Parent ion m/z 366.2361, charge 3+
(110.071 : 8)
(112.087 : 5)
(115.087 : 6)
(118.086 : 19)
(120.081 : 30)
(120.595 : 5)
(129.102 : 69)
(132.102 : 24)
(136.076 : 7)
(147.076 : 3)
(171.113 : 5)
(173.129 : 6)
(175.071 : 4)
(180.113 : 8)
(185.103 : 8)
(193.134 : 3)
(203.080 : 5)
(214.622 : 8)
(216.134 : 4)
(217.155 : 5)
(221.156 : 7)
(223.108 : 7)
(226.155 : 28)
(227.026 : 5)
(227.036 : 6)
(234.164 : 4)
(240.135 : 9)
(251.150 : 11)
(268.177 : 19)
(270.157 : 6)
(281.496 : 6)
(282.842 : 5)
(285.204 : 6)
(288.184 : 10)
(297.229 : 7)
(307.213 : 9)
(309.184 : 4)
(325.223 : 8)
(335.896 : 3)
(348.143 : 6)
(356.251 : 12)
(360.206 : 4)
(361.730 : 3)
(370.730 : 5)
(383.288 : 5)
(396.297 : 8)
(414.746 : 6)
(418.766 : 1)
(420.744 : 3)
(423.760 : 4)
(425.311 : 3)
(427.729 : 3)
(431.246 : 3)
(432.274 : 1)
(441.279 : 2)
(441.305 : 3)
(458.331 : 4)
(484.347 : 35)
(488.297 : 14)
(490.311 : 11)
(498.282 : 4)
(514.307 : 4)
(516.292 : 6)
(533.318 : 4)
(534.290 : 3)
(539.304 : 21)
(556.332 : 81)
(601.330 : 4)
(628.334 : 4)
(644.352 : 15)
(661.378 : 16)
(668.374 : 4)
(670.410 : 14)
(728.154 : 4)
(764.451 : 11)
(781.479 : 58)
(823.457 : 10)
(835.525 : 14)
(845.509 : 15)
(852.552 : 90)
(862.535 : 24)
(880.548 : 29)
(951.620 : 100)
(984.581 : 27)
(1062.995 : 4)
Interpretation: KRRDPKVVV
Probability correct: 0.99
Precursor mass error: -1.1 ppm
Backbone bonds with an ion: 6 of 8
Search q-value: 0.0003
Protein match: Purine nucleoside phosphorylase LACC1 (LACC1, Q8IV20)
Position in protein: 217-225
Protein's organism: Homo sapiens
Precursor neutral mass: 1095.686 Da
Residues whose order the peaks leave open: K1-R2, P5-K6
Assigned peaks: Imm-R-NH3 at 112.087, y1 at 118.086, y2 at 217.155, b3^2 at 221.156, b2-NH3 at 268.177, b4-NH3^2 at 270.157, b2 at 285.204, int. PKV at 325.223, b3 at 441.305, b8^2 at 490.311, b4-NH3 at 539.304, b4 at 556.332, b6-NH3 at 764.451, b6 at 781.479, a7 at 852.552, b7-H2O at 862.535, b7 at 880.548

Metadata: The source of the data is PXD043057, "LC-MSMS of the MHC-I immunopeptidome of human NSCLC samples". Species sampled: Homo sapiens. Peptides analyzed as is, no protease digest. The mass spectrometer was orbitrap.